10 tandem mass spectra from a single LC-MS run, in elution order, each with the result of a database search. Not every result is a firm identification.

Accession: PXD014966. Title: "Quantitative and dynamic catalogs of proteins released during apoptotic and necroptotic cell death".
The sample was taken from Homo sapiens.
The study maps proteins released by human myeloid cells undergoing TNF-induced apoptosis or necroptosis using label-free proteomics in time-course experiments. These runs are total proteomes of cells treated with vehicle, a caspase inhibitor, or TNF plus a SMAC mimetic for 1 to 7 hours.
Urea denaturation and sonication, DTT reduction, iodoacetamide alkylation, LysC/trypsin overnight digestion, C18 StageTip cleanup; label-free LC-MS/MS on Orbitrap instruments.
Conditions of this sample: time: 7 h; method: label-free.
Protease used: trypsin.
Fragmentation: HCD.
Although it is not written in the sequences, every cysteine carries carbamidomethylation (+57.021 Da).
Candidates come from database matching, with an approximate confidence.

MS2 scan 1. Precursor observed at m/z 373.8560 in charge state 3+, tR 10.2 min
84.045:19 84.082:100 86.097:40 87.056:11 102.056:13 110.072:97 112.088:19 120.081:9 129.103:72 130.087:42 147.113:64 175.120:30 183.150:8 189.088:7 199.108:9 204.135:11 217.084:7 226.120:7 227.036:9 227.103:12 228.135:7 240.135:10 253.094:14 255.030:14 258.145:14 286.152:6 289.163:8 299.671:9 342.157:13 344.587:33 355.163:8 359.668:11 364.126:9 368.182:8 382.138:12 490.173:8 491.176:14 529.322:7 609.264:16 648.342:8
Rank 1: HDEINHVQK, secure
Mass error: -0.6 ppm | Cleavages seen: 4 of 8 | Precursor neutral mass: 1118.546 Da
Peak assignments: 147.113 -> y1, 253.094 -> b2, 382.138 -> b3, 609.264 -> b5, 129.103 -> y1-H2O, 130.087 -> y1-NH3, 258.145 -> y2-NH3, 364.126 -> b3-H2O, 368.182 -> precursor-NH3^3+, 84.045 -> immonium E-H2O, 84.082 -> immonium K-NH3, 86.097 -> immonium L/I, 87.056 -> immonium N, 102.056 -> immonium E, 110.072 -> immonium H

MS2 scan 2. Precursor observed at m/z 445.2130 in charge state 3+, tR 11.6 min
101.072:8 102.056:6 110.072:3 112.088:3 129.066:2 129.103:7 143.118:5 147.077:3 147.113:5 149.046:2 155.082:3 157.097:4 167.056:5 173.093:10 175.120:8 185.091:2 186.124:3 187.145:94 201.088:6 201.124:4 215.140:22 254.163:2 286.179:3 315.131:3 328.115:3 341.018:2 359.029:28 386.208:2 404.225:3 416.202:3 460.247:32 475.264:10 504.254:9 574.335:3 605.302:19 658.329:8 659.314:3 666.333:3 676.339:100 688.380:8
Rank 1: SPDDPRPHGAER, probable
Mass error: +0.1 ppm | Cleavages seen: 5 of 11 | Precursor neutral mass: 1332.617 Da
Peak assignments: 175.120 -> y1, 666.333 -> y6, 460.247 -> y8^2+, 416.202 -> y11^3+, 185.091 -> b2, 157.097 -> a2, 102.056 -> immonium E, 110.072 -> immonium H, 112.088 -> immonium R-NH3

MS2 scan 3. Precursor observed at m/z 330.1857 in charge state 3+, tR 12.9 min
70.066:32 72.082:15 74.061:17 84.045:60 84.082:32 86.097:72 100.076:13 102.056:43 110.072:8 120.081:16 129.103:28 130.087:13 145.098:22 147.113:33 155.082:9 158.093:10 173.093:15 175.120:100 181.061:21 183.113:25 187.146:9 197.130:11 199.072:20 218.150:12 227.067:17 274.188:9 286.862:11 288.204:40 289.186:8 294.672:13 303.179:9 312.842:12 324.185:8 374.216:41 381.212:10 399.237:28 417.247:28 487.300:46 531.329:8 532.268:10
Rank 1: QVTEEVRK, uncertain
Precursor neutral mass: 987.535 Da
Peak assignments: 147.113 -> y1, 74.061 -> y1^2+, 531.329 -> y4, 381.212 -> y6^2+, 129.103 -> y1-H2O, 130.087 -> y1-NH3, 324.185 -> precursor-H2O^3+, 72.082 -> immonium V, 84.045 -> immonium E-H2O, 84.082 -> immonium K-NH3, 102.056 -> immonium E

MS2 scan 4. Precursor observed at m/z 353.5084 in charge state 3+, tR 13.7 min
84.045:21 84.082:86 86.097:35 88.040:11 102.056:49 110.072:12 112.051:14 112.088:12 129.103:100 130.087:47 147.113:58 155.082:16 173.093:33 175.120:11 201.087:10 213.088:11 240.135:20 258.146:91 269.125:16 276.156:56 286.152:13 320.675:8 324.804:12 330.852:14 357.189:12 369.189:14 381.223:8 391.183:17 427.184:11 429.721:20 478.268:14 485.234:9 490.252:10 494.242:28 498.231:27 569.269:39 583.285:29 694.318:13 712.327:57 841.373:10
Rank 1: AERPDVDEK, secure
Mass error: -0.6 ppm | Cleavages seen: 7 of 8 | Precursor neutral mass: 1057.503 Da
Peak assignments: 147.113 -> y1, 276.156 -> y2, 391.183 -> y3, 490.252 -> y4, 429.721 -> y7^2+, 494.242 -> y8^2+, 201.087 -> b2, 357.189 -> b3, 569.269 -> b5, 129.103 -> y1-H2O, 130.087 -> y1-NH3, 258.146 -> y2-H2O, 485.234 -> y8-H2O^2+, 173.093 -> a2, 369.189 -> int(RPD), 427.184 -> int(PDVD), 498.231 -> int(ERPD), 84.045 -> immonium E-H2O, 84.082 -> immonium K-NH3, 88.040 -> immonium D, 102.056 -> immonium E, 112.088 -> immonium R-NH3

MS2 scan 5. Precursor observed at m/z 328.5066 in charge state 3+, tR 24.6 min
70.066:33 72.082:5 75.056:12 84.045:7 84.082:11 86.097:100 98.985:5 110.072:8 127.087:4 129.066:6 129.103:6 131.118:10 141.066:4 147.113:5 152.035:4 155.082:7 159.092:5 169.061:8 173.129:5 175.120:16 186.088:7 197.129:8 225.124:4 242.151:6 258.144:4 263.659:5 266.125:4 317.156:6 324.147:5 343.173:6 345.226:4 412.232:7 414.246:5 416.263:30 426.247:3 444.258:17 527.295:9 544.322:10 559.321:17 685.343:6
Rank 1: GQLSWHQK, secure
Mass error: -0.5 ppm | Cleavages seen: 4 of 7 | Precursor neutral mass: 982.498 Da
Peak assignments: 147.113 -> y1, 412.232 -> y3, 685.343 -> y5, 343.173 -> y5^2+, 186.088 -> b2, 129.103 -> y1-H2O, 258.144 -> y2-NH3, 169.061 -> b2-NH3, 84.045 -> immonium Q-NH3, 84.082 -> immonium K-NH3, 86.097 -> immonium L/I, 110.072 -> immonium H, 159.092 -> immonium W

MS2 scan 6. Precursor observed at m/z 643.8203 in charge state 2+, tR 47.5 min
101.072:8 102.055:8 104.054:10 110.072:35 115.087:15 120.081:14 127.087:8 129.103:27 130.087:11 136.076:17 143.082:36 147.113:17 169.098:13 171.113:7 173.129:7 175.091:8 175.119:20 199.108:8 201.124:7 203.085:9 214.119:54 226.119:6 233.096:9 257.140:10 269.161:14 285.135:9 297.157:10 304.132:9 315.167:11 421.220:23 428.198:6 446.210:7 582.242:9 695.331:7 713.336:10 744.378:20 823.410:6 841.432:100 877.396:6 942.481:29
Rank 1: AAAMTPPEEELK, secure
Mass error: +2.8 ppm | Cleavages seen: 6 of 11 | Precursor neutral mass: 1285.626 Da
Peak assignments: 147.113 -> y1, 744.378 -> y6, 841.432 -> y7, 421.220 -> y7^2+, 942.481 -> y8, 143.082 -> b2, 214.119 -> b3, 446.210 -> b5, 129.103 -> y1-H2O, 130.087 -> y1-NH3, 428.198 -> b5-H2O, 115.087 -> a2, 171.113 -> int(TP-CO), 175.091 -> int(AM-CO), 199.108 -> int(TP), 203.085 -> int(AM), 233.096 -> int(MT), 304.132 -> int(AMT), 582.242 -> int(PPEEE), 695.331 -> int(PPEEEL), 102.055 -> immonium E, 104.054 -> immonium M

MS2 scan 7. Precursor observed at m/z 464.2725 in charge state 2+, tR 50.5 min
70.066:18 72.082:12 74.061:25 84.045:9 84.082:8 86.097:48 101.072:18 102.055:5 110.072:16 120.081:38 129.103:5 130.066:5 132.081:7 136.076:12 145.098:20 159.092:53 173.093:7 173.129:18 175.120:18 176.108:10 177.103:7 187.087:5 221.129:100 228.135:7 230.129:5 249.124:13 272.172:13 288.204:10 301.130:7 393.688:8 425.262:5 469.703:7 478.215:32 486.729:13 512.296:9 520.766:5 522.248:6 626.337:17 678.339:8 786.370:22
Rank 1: LNLQNIGR, probable
Mass error: +0.7 ppm | Cleavages seen: 2 of 7 | Precursor neutral mass: 926.530 Da
Peak assignments: 175.120 -> y1, 228.135 -> b2, 84.045 -> immonium Q-NH3, 86.097 -> immonium L/I, 101.072 -> immonium Q
Another precursor seems to contribute: TFTAWCNSHLR/3 at m/z 464.89, with 249.124 -> b2, 288.204 -> y2, 425.262 -> y3, 512.296 -> y4, 626.337 -> y5, 786.370 -> y6

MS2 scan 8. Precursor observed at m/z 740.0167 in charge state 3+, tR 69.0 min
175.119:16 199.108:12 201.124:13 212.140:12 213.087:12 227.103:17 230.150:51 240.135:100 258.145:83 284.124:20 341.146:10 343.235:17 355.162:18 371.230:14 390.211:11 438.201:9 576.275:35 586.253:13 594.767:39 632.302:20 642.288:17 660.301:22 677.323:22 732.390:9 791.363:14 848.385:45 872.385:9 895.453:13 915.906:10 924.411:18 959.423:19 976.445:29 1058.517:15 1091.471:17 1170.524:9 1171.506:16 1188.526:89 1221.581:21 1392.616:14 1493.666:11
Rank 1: GSLIPEGATGFPDQGNTGENTR, secure
Mass error: -0.7 ppm | Cleavages seen: 13 of 21 | Precursor neutral mass: 2217.028 Da
Peak assignments: 175.119 -> y1, 390.211 -> y3, 576.275 -> y5, 677.323 -> y6, 791.363 -> y7, 848.385 -> y8, 976.445 -> y9, 1091.471 -> y10, 1188.526 -> y11, 594.767 -> y11^2+, 1392.616 -> y13, 1493.666 -> y14, 924.411 -> y18^2+, 258.145 -> b3, 371.230 -> b4, 660.301 -> y6-NH3, 959.423 -> y9-NH3, 1170.524 -> y11-H2O, 1171.506 -> y11-NH3, 586.253 -> y11-NH3^2+, 915.906 -> y18-NH3^2+, 240.135 -> b3-H2O, 230.150 -> a3, 343.235 -> a4, 199.108 -> int(PE-CO), 201.124 -> int(SL), 213.087 -> int(PD), 227.103 -> int(PE), 284.124 -> int(PEG), 341.146 -> int(PDQ), 355.162 -> int(PEGA)

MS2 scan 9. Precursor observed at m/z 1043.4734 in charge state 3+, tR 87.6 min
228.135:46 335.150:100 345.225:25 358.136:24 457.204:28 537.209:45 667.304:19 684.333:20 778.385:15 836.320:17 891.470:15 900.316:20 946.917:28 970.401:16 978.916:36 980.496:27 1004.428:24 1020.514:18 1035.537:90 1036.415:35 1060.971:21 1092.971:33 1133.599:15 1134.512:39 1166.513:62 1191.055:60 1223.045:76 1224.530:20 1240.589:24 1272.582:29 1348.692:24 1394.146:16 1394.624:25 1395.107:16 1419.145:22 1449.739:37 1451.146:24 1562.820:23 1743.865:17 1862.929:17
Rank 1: NLNDQVLFIDQGNRPLFEDM(ox)TDSDCR, probable
Mass error: +0.3 ppm | Cleavages seen: 10 of 25 | Precursor neutral mass: 3127.398 Da
Peak assignments: 335.150 -> y2, 537.209 -> y4, 900.316 -> y7, 978.916 -> y16^2+, 1092.971 -> y18^2+, 1166.513 -> y19^2+, 1223.045 -> y20^2+, 1272.582 -> y21^2+, 1451.146 -> y24^2+, 228.135 -> b2, 457.204 -> b4, 684.333 -> b6, 836.320 -> y7-CH4SO, 946.917 -> y16-CH4SO^2+, 970.401 -> y16-NH3^2+, 1060.971 -> y18-CH4SO^2+, 1134.512 -> y19-CH4SO^2+, 1191.055 -> y20-CH4SO^2+, 1240.589 -> y21-CH4SO^2+, 1419.145 -> y24-CH4SO^2+, 667.304 -> b6-NH3, 358.136 -> int(NDQ)

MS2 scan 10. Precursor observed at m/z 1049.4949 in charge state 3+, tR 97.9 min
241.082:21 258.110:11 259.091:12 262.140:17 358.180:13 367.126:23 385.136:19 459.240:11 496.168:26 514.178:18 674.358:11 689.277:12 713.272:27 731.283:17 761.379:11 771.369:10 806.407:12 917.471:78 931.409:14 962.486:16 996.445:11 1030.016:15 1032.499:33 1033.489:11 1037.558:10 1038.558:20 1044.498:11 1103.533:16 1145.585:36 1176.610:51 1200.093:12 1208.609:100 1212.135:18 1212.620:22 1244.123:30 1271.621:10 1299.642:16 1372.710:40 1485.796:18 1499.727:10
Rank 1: EEGSEQAPLM(ox)SEDELINIIDGVLRDDDK, probable
Mass error: +0.6 ppm | Cleavages seen: 12 of 27 | Precursor neutral mass: 3145.463 Da
Peak assignments: 262.140 -> y2, 761.379 -> y6, 917.471 -> y8, 459.240 -> y8^2+, 1032.499 -> y9, 1145.585 -> y10, 1372.710 -> y12, 1485.796 -> y13, 1030.016 -> y18^2+, 1103.533 -> y19^2+, 1208.609 -> y21^2+, 1244.123 -> y22^2+, 259.091 -> b2, 731.283 -> b7, 1176.610 -> y21-CH4SO^2+, 1200.093 -> y21-NH3^2+, 1299.642 -> y23-NH3^2+, 241.082 -> b2-H2O, 385.136 -> b4-H2O, 514.178 -> b5-H2O, 713.272 -> b7-H2O, 258.110 -> int(EQ), 358.180 -> int(PLM(ox))